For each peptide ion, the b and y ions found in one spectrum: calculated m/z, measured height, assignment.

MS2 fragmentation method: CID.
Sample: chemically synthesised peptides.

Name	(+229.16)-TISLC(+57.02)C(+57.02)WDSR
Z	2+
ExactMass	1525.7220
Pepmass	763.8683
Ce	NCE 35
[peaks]
1265.586 999 [b8]
262.151 500 [y2]
1083.435 190 [y8]
331.218 120 [b1]
444.302 110 [b2]
644.418 100 [b4]
531.334 90 [b3]
964.479 90 [b6]
1196.519 90 [y9]
804.449 80 [b5]
883.319 80 [y6]
723.288 70 [y5]
1150.559 60 [b7]
1352.618 60 [b9]
996.403 40 [y7]
377.178 30 [y3]
542.221 30 [y8++]
563.257 30 [y4]
598.763 20 [y9++]

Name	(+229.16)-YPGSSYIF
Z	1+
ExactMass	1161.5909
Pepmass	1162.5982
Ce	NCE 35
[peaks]
997.519 999 [b7]
884.435 579 [b6]
721.372 140 [b5]
770.372 100 [y7]
634.340 60 [b4]
393.234 30 [b1]
490.286 30 [b2]
547.308 20 [b3]
673.319 20 [y6]

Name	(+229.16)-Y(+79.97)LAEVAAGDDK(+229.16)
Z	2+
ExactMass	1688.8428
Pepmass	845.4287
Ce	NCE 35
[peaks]
805.425 999 [y6]
376.276 559 [y1]
491.303 430 [y2]
786.364 360 [b4]
885.432 280 [b5]
734.388 260 [y5]
663.351 250 [y4]
956.469 180 [b6]
473.200 170 [b1]
657.321 160 [b3]
1199.555 160 [b9]
904.494 150 [y7]
1027.506 130 [b7]
1314.582 110 [b10]
586.284 100 [b2]
1104.573 90 [y9]
1033.536 70 [y8]
1217.657 70 [y10]
606.330 50 [y3]
1084.528 30 [b8]

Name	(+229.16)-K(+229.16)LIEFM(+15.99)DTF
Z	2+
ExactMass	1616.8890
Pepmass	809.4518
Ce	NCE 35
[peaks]
676.265 999 [y5]
726.912 270 [b8++]
471.823 170 [b4++]
545.357 160 [b5++]
587.428 120 [b1]
942.639 120 [b4]
618.875 80 [b6++]
700.512 70 [b2]
1089.707 60 [b5]
813.596 50 [b3]
1236.743 20 [b6]
1031.475 10 [y8]

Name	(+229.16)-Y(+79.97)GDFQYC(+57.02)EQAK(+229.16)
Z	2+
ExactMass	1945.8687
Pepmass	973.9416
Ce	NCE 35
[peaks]
645.248 999 [b3]
1302.635 789 [y8]
920.375 320 [b5]
1027.508 260 [y6]
864.445 240 [y5]
376.276 230 [y1]
575.371 180 [y3]
447.313 150 [y2]
1083.439 140 [b6]
1372.512 140 [b8]
704.414 110 [y4]
1474.683 110 [y10]
1571.608 110 [b10]
792.317 100 [b4]
473.200 90 [b1]
1155.567 90 [y7]
1500.570 90 [b9]
1243.469 50 [b7]
530.221 30 [b2]
1417.662 30 [y9]

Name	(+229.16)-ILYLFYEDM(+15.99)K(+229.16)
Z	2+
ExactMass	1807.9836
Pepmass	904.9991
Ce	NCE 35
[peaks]
1286.687 999 [b8]
732.486 589 [b4]
619.402 509 [b3]
523.311 490 [y2]
879.554 460 [b5]
1077.512 430 [y6]
456.338 360 [b2]
343.254 300 [b1]
930.444 290 [y5]
1353.660 290 [y8]
1466.744 270 [y9]
1190.596 260 [y7]
1171.660 230 [b7]
1042.617 210 [b6]
767.381 170 [y4]
638.338 140 [y3]
733.876 140 [y9++]
376.276 100 [y1]
1433.722 50 [b9]

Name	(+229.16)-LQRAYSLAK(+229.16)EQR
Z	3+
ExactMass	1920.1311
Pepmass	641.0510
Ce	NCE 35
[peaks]
809.988 999 [b10++]
874.017 280 [b11++]
303.178 210 [y2]
627.414 140 [b3]
745.466 110 [b9++]
860.515 90 [y5]
861.514 50 [b5]
789.478 40 [y4]
566.837 30 [b8++]
343.254 20 [b1]
474.777 20 [b6++]
487.303 20 [y6++]
531.319 20 [b7++]
612.351 20 [y8++]
314.211 10 [b3++]
349.729 10 [b4++]
431.261 10 [b5++]
471.313 10 [b2]
647.869 10 [y9++]
725.920 10 [y10++]

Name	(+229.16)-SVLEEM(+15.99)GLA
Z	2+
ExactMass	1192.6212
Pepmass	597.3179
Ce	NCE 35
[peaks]
991.497 999 [b7]
658.397 214 [b4]
529.355 143 [b3]
536.238 143 [y5]
787.440 143 [b5]
934.475 143 [b6]
407.196 71 [y4]
665.281 71 [y6]

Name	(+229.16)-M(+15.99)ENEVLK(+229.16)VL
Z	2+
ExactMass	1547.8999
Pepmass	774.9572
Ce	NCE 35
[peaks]
709.410 999 [b8++]
659.876 833 [b7++]
1043.666 500 [y7]
588.428 333 [y3]
701.512 333 [y4]
800.581 333 [y5]
1172.709 333 [y8]
749.334 166 [b4]
961.486 166 [b6]

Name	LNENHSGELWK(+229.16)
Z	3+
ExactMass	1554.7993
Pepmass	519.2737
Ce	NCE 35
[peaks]
376.276 999 [y1]
562.355 849 [y2]
497.733 589 [b9++]
590.773 360 [b10++]
281.681 290 [y2++]
664.843 290 [y9++]
881.375 220 [b8]
994.459 180 [b9]
721.865 170 [y10++]
338.223 160 [y3++]
441.191 100 [b8++]
474.771 70 [y6++]
600.322 70 [y8++]
675.439 60 [y3]
543.301 50 [y7++]
228.134 40 [b2]
608.279 40 [b5]
402.744 30 [y4++]
431.255 30 [y5++]
357.177 20 [b3]
752.332 20 [b7]
348.159 10 [b6++]
695.311 10 [b6]

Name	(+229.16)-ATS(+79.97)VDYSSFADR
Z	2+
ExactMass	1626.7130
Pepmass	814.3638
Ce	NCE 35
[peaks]
845.379 999 [y7]
783.349 759 [b5]
1059.474 350 [y9]
960.406 250 [y8]
1453.609 210 [b11]
682.315 200 [y6]
595.283 90 [y5]
946.412 90 [b6]
301.207 80 [b1]
402.255 70 [b2]
508.251 70 [y4]
569.253 60 [b3]
361.183 40 [y3]
664.264 40 [y11++]
668.322 40 [b4]
1226.473 40 [y10]
1327.520 40 [y11]
1033.444 30 [b7]
1338.582 30 [b10]
530.241 20 [y9++]

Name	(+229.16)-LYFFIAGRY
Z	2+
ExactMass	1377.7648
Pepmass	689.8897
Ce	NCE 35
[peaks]
599.353 999 [b8++]
1036.525 350 [y8]
800.454 260 [b4]
653.386 240 [b3]
873.462 230 [y7]
913.539 200 [b5]
506.318 190 [b2]
338.182 160 [y2]
343.254 160 [b1]
579.325 140 [y5]
395.204 130 [y3]
984.576 130 [b6]
726.393 100 [y6]
437.235 90 [y7++]
1041.597 80 [b7]
466.241 70 [y4]
518.766 20 [y8++]
1197.698 20 [b8]

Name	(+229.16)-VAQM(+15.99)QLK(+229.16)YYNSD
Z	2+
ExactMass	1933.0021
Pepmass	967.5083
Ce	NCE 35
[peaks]
857.474 999 [b10++]
800.452 833 [b9++]
900.990 809 [b11++]
718.920 690 [b8++]
637.389 666 [b7++]
1018.504 428 [y6]
528.334 357 [b3]
916.512 309 [b6]
329.239 262 [b1]
400.276 214 [b2]
1605.778 214 [y11]
1713.940 190 [b10]
803.428 166 [b5]
1131.588 166 [y7]
661.246 143 [y5]
1259.647 119 [y8]
1273.770 119 [b7]
675.370 95 [b4]
1406.682 95 [y9]
1534.741 71 [y10]
498.183 24 [y4]
630.327 24 [y8++]
1436.834 24 [b8]

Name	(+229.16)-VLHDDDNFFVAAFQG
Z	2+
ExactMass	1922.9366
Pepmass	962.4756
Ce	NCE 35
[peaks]
751.878 999 [b11++]
787.396 579 [b12++]
716.359 529 [b10++]
666.825 220 [b9++]
924.462 220 [b6]
593.291 190 [b8++]
860.930 170 [b13++]
1431.711 170 [b10]
1332.642 90 [b9]
1185.574 80 [b8]
1502.748 80 [b11]
1573.785 80 [b12]
579.382 50 [b3]
493.241 30 [y5]
519.756 30 [b7++]
809.435 30 [b5]
351.166 20 [y3]
592.309 20 [y6]
694.409 20 [b4]
739.377 20 [y7]
1038.505 20 [b7]
1720.853 20 [b13]
442.323 10 [b2]